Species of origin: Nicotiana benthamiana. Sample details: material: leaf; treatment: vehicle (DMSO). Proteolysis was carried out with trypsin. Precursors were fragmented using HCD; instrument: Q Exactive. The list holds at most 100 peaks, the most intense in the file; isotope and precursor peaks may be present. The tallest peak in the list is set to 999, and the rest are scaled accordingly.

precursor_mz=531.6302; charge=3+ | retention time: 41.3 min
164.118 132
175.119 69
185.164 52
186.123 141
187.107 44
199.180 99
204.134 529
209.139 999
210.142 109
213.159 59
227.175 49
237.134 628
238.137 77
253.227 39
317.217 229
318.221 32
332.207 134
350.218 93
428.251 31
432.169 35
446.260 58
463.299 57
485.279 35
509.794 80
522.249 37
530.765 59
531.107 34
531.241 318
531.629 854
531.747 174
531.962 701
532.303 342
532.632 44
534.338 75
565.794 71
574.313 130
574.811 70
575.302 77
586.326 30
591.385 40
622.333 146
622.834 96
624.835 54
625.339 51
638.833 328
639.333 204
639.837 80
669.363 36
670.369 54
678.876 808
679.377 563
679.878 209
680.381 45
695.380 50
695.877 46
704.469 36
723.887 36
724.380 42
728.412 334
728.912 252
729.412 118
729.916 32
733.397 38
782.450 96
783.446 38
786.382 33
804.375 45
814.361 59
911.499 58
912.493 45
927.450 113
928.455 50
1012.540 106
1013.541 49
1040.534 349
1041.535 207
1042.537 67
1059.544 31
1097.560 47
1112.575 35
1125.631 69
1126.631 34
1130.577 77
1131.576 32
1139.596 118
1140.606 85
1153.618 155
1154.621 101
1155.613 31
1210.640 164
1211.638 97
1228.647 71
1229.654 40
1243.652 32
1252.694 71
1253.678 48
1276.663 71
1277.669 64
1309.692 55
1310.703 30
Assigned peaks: 204.13 y2, 317.22 y3, 446.26 y4, 575.30 y5, 804.38 y7, 1059.54 y9, 1130.58 y10, 565.79 y10++, 1243.65 y11, 622.33 y11++, 678.88 y12++, 728.41 y13++, 237.13 b2, 350.22 b3, 463.30 b4, 534.34 b5, 509.79 b9++, 574.31 b10++, 1276.66 b11, 638.83 b11++, 695.38 b12++, 723.89 b13++, 186.12 y2-H2O, 187.11 y2-NH3, 428.25 y4-H2O, 1112.58 y10-H2O, 670.37 y12-NH3++, 332.21 b3-H2O, 209.14 a2, 531.63 parent+++, 185.16 internal VL-CO, 199.18 internal LL-CO, 213.16 internal VL, 227.18 internal LL, 210.14 a2 13C, 238.14 b2 13C, 318.22 y3 13C, 531.96 parent+++ 13C, 574.81 b10++ 13C, 622.83 y11++ 13C, 639.33 b11++ 13C, 639.84 b11++ 13C2, 679.38 y12++ 13C, 679.88 y12++ 13C2, 680.38 y12++ 13C3, 695.88 b12++ 13C, 728.91 y13++ 13C, 729.41 y13++ 13C2, 729.92 y13++ 13C3, 1131.58 y10 13C, 1277.67 b11 13C
Candidate: HVLLAVRNDEELGK
Chance of being right: 99%
PTMs: none; Monoisotopic mass: 1591.8682 Da; Explained intensity: 69%; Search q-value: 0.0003